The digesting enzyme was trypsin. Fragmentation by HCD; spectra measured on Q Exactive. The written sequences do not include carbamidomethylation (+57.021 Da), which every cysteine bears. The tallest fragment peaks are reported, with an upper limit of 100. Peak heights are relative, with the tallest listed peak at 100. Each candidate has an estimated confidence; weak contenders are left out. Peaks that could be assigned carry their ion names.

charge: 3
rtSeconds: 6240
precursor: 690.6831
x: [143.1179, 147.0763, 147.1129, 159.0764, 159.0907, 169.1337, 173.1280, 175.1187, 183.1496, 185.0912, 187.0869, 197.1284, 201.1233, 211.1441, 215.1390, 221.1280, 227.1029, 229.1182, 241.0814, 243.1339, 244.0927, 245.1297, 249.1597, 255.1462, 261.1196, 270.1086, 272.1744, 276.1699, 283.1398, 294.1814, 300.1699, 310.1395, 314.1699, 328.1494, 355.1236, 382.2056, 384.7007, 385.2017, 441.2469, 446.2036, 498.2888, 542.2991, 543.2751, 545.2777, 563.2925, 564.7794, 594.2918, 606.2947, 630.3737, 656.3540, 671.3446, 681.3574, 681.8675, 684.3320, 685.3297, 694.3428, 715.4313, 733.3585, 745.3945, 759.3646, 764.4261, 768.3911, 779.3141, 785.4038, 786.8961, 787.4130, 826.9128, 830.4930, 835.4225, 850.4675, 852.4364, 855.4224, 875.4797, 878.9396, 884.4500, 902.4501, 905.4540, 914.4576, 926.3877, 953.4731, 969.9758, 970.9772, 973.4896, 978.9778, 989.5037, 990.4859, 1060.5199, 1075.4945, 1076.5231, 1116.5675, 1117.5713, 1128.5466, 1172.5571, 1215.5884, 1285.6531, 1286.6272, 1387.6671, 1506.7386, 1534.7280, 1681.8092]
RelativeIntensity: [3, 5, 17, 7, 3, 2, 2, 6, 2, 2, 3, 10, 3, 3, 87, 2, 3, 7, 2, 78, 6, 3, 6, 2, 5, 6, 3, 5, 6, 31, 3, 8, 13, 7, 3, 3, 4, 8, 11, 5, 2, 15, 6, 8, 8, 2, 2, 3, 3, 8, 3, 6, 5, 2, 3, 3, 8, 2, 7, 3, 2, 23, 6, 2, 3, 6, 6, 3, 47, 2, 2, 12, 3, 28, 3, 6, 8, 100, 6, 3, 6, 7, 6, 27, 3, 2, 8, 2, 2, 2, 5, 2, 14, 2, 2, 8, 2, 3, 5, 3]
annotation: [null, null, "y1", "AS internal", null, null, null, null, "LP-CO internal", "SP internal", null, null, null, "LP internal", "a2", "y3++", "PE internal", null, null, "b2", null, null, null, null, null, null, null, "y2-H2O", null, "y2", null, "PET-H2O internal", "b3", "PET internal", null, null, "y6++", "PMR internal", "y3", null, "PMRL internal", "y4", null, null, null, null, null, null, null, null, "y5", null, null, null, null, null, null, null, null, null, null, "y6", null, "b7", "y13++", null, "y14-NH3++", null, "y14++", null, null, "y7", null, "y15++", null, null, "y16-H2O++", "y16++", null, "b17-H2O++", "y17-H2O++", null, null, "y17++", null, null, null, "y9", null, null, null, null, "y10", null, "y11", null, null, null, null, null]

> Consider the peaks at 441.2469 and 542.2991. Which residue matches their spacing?
The step is 101.0522; threonine (T) has residue mass 101.0477 and matches it.

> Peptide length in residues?
Peptide length = 18 residues.

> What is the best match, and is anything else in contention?
IEASPMRLPGYSPETFFK (0.99)

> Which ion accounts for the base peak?
At m/z 914.4576: y16++, corresponding to the last 16 residues (ASPMRLPGYSPETFFK), charge 2+.

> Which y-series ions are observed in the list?
y1, y2, y3, y4, y5, y6, y7, y9, y10, y11, y13, y14, y15, y16 and y17.

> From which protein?
Vitellogenin (NEMVEDRAFT_v1g205229, A7S177), residues 1166 to 1183.